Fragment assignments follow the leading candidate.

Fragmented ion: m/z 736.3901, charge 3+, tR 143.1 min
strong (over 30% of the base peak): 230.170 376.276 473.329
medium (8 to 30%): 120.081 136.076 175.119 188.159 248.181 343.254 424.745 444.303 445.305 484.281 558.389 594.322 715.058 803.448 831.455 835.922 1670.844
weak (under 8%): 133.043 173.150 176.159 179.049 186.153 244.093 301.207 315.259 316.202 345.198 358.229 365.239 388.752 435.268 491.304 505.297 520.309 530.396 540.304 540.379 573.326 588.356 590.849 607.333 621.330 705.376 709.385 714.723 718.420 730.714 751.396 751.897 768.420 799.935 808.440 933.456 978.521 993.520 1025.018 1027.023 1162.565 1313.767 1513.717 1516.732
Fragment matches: [(120.081, "immonium F"), (136.076, "immonium Y"), (230.170, "intact tag"), (301.207, "b_1+"), (358.229, "b_4-H2O++"), (376.276, "y_1+"), (424.745, "b_5++"), (473.329, "y_2+"), (588.356, "y_3+"), (715.058, "precursor-CH4SO+++"), (730.714, "precursor-NH3+++"), (803.448, "y_5+"), (831.455, "b_5-NH3+"), (978.521, "b_6-NH3+"), (1670.844, "b_12-CH4SO+")]
Sequences that fit: {"(tmt)-AYLRDFM(ox)YVSQDPK(tmt)": "90%"}
Cleavages seen: 6 of 13 | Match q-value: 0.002 | Protein: Trifunctional enzyme subunit beta, mitochondrial (HADHB, P55084) | Protein's organism: Homo sapiens | Stretches of unproven order: Y2-D5, F6-V9, S10-Q11

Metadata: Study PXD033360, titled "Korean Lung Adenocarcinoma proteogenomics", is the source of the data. The sample was sourced from Homo sapiens. Proteins were digested with trypsin. Recorded with HCD fragmentation (instrument: Q Exactive).